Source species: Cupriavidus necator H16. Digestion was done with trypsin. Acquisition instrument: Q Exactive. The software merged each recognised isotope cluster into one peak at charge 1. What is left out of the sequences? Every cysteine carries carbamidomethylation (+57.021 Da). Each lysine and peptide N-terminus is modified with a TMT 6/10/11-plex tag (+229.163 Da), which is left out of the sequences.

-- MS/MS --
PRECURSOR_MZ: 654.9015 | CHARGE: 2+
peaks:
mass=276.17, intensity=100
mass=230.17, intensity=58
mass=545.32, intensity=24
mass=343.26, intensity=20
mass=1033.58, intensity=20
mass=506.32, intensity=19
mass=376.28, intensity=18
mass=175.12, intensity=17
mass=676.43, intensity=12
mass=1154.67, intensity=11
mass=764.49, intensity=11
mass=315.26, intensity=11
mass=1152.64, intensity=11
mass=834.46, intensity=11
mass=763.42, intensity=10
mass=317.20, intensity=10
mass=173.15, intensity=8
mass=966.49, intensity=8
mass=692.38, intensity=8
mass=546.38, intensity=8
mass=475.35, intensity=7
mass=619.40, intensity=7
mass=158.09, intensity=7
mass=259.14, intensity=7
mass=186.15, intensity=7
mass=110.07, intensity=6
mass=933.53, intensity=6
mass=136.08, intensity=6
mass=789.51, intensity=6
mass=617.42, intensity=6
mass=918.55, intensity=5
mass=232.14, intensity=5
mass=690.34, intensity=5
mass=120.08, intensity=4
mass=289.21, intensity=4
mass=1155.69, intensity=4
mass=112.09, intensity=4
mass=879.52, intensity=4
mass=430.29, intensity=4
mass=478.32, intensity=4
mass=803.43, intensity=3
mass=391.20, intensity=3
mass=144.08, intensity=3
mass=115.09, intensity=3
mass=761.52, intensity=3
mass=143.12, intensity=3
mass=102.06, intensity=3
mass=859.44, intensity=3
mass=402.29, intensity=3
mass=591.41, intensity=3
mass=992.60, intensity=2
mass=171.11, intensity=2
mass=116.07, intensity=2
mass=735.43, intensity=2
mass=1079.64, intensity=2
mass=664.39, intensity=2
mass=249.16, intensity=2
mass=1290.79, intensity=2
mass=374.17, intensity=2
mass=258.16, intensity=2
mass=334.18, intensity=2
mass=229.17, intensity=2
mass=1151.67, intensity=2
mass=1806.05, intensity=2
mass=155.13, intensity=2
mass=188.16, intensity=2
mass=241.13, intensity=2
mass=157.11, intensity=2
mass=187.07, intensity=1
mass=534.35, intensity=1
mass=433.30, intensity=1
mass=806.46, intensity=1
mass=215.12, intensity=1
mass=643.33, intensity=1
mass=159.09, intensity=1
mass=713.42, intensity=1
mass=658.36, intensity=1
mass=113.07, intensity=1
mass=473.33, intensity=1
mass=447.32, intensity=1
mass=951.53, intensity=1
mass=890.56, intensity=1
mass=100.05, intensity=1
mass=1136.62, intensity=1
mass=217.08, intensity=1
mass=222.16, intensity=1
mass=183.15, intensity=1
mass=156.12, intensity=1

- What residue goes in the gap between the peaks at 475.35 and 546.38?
  The gap equals 71.03 and corresponds to alanine (A), which has a residue mass of 71.04.

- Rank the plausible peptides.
  SLDFAAVK - 99%

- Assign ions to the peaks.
  120.08 is immonium F; 230.17 is tag ion; 289.21 is a1; 317.20 is b1; 376.28 is y1; 402.29 is a2; 430.29 is b2; 475.35 is y2; 545.32 is b3; 546.38 is y3; 617.42 is y4; 664.39 is a4; 692.38 is b4; 735.43 is a5; 763.42 is b5; 764.49 is y5; 806.46 is a6; 834.46 is b6; 879.52 is y6; 933.53 is b7; 992.60 is y7

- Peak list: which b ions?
  b1, b2, b3, b4, b5, b6 and b7.